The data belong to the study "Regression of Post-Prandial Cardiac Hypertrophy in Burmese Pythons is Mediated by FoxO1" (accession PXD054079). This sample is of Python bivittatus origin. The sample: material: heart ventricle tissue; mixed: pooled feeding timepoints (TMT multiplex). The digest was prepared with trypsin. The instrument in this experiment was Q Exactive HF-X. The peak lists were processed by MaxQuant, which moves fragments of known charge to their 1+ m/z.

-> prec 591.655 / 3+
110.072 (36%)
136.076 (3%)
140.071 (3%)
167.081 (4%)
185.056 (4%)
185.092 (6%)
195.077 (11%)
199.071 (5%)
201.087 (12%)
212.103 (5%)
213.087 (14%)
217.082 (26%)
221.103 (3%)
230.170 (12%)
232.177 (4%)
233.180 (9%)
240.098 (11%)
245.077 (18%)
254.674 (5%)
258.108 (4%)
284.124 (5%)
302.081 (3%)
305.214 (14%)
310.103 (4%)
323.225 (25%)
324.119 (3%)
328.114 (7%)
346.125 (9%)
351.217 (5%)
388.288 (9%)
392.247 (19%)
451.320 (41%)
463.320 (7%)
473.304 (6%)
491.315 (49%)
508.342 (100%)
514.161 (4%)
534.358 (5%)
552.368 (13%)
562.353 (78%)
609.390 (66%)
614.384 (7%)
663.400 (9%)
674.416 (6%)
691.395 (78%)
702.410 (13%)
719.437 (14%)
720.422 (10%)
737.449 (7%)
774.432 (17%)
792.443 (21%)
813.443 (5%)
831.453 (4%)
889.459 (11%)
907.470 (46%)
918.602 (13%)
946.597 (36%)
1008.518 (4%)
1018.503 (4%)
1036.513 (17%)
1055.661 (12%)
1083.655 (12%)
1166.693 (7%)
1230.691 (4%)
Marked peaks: 199.071 = int(TD-18), 201.087 = int(AE), 217.082 = int(TD), 240.098 = int(EQ-18), 245.077 = int(DE), 254.674 = y2^2, 258.108 = int(EQ), 305.214 = whole tag, 328.114 = int(ETD-18), 346.125 = int(ETD), 392.247 = b1, 451.320 = y1, 463.320 = a2, 473.304 = b2-18, 491.315 = b2, 508.342 = y2, 534.358 = a3, 562.353 = b3, 609.390 = y3, 663.400 = a4, 691.395 = b4, 719.437 = y4-18, 720.422 = y4-17, 737.449 = y4, 774.432 = b5-18, 792.443 = b5, 889.459 = b6-18, 907.470 = b6, 1008.518 = a7, 1018.503 = b7-18, 1036.513 = b7
Candidates, best first: {"[TMTpro]-SVAETDEQTGK[TMTpro]": "confident"}
PTMs: a TMTpro tag on the N-terminus and a TMTpro tag on K11; Calculated mass: 1771.9449 Da; Intensity explained: 70%; Backbone bonds with an ion: 10 of 10; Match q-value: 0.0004; Species: Python bivittatus; Measured neutral mass: 1771.943 Da; Residues whose order the peaks leave open: none